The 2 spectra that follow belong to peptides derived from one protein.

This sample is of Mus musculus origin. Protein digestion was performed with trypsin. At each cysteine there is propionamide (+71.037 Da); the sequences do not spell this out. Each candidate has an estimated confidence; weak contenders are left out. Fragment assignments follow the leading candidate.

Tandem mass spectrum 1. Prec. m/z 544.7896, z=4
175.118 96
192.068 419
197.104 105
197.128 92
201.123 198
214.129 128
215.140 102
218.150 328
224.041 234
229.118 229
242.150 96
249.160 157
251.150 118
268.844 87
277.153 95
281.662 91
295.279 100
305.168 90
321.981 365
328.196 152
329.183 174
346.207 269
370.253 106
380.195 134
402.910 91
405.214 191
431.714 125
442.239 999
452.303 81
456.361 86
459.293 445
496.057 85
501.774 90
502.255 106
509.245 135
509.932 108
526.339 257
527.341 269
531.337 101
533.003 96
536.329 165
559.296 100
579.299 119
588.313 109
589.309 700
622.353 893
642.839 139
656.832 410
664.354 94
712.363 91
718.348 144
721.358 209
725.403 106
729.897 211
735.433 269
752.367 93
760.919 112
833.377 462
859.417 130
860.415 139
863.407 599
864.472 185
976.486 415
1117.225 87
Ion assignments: 197.104 (b(2)-NH3) | 201.123 (y(2)-NH3) | 214.129 (b(2)) | 218.150 (y(2)) | 229.118 (LD internal) | 242.150 (IQ internal) | 249.160 (IY-CO internal) | 251.150 (LH internal) | 277.153 (IY internal) | 328.196 (y(3)-H2O) | 329.183 (y(3)-NH3) | 346.207 (y(3)) | 405.214 (YIQ internal) | 442.239 (b(4)) | 459.293 (y(4)) | 579.299 (b(10)-H2O²⁺) | 588.313 (b(10)²⁺) | 589.309 (b(5)) | 622.353 (y(5)) | 656.832 (b(11)²⁺) | 718.348 (b(6)) | 721.358 (b(12)²⁺) | 729.897 (y(12)²⁺) | 735.433 (y(6)) | 833.377 (b(7)) | 859.417 (b(14)²⁺) | 864.472 (y(7))
Best hit: GRLDFEDTKLHEIYIQAK
Conf.: 0.99
Alternatives: none close

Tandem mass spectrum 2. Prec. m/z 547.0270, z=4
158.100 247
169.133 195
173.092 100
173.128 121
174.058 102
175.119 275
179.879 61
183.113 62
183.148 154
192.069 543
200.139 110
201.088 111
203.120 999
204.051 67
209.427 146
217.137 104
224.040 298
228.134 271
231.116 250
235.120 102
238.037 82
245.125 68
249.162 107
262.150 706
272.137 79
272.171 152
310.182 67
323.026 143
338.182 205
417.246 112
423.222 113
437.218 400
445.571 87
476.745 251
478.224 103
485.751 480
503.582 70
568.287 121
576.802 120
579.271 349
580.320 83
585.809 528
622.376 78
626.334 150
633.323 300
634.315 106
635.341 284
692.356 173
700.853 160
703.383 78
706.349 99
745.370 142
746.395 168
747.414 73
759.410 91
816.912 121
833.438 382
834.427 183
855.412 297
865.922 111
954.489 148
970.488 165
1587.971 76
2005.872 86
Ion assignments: 175.119 (y(1)) | 200.139 (a(3)) | 228.134 (b(3)) | 245.125 (y(2)-NH3) | 262.150 (y(2)) | 478.224 (y(4)) | 579.271 (y(5)) | 692.356 (y(6)) | 816.912 (y(13)²⁺) | 855.412 (y(7)) | 954.489 (y(8)) | 970.488 (y(16)-H2O²⁺)
Best hit: GGLMPPHLYHQVYLTTDSR
Conf.: 0.99
Alternatives: none close

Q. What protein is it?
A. Protocadherin gamma-C3 (Pcdhgc3, Q91XX1).

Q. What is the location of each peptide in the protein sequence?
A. GRLDFEDTKLHEIYIQAK (308-325), GGLMPPHLYHQVYLTTDSR (749-767).

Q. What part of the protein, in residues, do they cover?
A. They account for 37 of the protein's 934 residues (4%).